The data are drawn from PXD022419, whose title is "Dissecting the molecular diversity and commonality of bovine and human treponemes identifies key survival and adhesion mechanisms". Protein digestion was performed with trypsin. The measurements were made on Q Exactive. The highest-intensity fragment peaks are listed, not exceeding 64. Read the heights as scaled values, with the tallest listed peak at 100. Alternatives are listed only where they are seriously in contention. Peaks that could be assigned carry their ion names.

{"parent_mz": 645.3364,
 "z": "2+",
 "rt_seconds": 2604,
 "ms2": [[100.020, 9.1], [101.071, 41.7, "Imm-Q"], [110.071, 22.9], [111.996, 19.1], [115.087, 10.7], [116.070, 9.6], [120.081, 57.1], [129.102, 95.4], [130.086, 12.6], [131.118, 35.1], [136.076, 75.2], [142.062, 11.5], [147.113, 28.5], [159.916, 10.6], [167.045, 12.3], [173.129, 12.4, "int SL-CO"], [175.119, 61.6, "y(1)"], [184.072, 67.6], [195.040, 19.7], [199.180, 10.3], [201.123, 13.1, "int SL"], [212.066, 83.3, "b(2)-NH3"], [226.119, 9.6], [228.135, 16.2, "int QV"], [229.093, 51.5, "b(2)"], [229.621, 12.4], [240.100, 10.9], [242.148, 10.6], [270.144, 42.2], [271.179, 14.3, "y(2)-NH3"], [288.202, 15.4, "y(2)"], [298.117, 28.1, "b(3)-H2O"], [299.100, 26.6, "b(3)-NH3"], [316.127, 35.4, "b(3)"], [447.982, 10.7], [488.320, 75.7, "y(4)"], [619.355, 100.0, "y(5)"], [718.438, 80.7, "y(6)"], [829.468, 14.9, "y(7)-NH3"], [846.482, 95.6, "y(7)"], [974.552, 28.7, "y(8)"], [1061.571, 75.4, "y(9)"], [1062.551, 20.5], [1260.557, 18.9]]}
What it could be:
1. NNSQQVMSLLR - almost certain, 99%
Modifications: none; Mass error: +1.9 ppm; Backbone bonds with an ion: 8 of 10; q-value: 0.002; Source protein: Flagellin (TPE_2205, S6A8Z3); Protein positions: 270-280; Observed mass: 1288.658 Da; Termini: one end was not made by the enzyme